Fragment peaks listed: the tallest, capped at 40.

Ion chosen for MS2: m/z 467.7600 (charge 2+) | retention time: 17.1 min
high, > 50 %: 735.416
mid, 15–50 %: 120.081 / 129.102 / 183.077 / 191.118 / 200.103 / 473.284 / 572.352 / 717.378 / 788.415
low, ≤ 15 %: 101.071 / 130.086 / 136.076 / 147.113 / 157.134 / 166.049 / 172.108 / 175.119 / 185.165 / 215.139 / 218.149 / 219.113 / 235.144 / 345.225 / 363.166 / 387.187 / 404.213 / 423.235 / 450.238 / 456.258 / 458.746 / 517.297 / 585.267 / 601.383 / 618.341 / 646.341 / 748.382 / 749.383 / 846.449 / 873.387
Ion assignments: 101.07 -> imm Q; 136.08 -> imm Y; 172.11 -> a2; 175.12 -> y1; 183.08 -> b2-NH3; 200.10 -> b2; 345.23 -> y3; 363.17 -> b3; 456.26 -> y4-NH3; 473.28 -> y4; 572.35 -> y5; 735.42 -> y6; 846.45 -> y7-NH3
Top hit: AQYVQGLR [99%]
Formula: C41H67N13O12 | Calculated monoisotopic mass: 933.5032 Da | Error: +2.4 ppm | From protein: Small ribosomal subunit protein bS21 (rpsU, F0RA40) | Location: 52-59 | Taxon: Cellulophaga lytica | Order not shown by the fragments: A1-Q2, G6-L7

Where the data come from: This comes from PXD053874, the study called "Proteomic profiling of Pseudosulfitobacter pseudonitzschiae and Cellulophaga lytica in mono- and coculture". Organisms in this study: Cellulophaga lytica and Pseudosulfitobacter pseudonitzschiae. The sample: material: cells from agar colonies; medium: RMAR agar (1.2% agar). The enzyme used for digestion was trypsin. Data were collected with HCD fragmentation on Orbitrap Exploris 480.